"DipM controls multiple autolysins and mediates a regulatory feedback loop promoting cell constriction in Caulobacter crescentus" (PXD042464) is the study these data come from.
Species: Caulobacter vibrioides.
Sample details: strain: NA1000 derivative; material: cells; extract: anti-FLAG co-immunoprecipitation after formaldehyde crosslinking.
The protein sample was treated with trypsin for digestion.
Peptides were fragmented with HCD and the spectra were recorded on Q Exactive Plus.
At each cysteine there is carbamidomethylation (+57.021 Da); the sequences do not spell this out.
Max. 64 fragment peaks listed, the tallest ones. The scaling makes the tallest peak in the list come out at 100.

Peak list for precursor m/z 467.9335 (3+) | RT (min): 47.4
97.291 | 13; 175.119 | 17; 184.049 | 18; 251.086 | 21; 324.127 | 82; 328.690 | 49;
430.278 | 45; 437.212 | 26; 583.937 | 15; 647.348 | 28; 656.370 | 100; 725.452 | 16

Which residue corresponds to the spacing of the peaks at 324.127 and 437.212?
It works out to 113.085, which fits leucine or isoleucine (L/I) (residue mass 113.084).

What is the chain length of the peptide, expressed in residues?
13 residues long.

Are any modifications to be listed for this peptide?
No, none to report.

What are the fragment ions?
{"y1": 175.119, "y4": 430.278, "y6": 656.370, "y6++": 328.690, "b3": 324.127, "b4": 437.212, "b6": 647.348}

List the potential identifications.
DAHLPIVPEALAR (confident, 99%)

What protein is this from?
Acetyltransferase, GNAT family (CCNA_00859, A0A0H3C7Z7), residues 155 to 167.

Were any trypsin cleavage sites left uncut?
There are none.